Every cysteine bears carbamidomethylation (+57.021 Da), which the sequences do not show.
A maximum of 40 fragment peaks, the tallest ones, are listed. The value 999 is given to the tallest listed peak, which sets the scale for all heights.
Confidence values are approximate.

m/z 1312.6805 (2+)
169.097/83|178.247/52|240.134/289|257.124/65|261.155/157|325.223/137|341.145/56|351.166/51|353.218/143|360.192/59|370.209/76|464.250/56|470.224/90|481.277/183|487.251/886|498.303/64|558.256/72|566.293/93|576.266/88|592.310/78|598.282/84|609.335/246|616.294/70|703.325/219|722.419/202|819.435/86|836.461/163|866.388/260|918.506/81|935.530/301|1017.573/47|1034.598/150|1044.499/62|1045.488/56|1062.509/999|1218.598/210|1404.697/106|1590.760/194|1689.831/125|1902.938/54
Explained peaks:
| m/z | ion |
|---|---|
| 261.155 | y_2 |
| 487.251 | y_4 |
| 616.294 | y_5 |
| 703.325 | y_6 |
| 866.388 | y_7 |
| 1062.509 | y_9 |
| 1218.598 | y_11 |
| 1404.697 | y_13 |
| 1590.760 | y_15 |
| 1689.831 | y_16 |
| 1902.938 | y_18 |
| 169.097 | b_2 |
| 240.134 | b_3 |
| 353.218 | b_4 |
| 481.277 | b_5 |
| 609.335 | b_6 |
| 722.419 | b_7 |
| 836.461 | b_8 |
| 935.530 | b_9 |
| 1034.598 | b_10 |
| 470.224 | y_4-NH3 |
| 598.282 | y_5-H2O |
| 1044.499 | y_9-H2O |
| 1045.488 | y_9-NH3 |
| 464.250 | b_5-NH3 |
| 592.310 | b_6-NH3 |
| 819.435 | b_8-NH3 |
| 918.506 | b_9-NH3 |
| 1017.573 | b_10-NH3 |
| 325.223 | a_4 |
| 257.124 | QQ internal |
| 341.145 | PEN internal |
| 360.192 | PVY internal |
| 370.209 | IQQ internal |
| 576.266 | PVYSE internal |
First choice: PAAIQQLNVVGESVGVPVYSEPENK
Chance of being right: 0.99
Molecular formula: C116H186N30O39; Calculated mass: 2623.3493 Da; Precursor mass error: -1.1 ppm; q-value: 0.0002; Protein's organism: Prevotella intermedia; Precursor neutral mass: 2623.346 Da; Order taken from the database: P1-A2, G11-E12, S13-V14, G15-V16, P17-V18, P22-E23, N24-K25

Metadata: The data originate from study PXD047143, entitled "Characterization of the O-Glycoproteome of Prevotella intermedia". Taxon: Prevotella intermedia ATCC 25611 = DSM 20706. Sample details: strain: ATCC 25611. The peptides result from digestion with trypsin. Measurements were performed with Orbitrap Fusion Lumos as the instrument.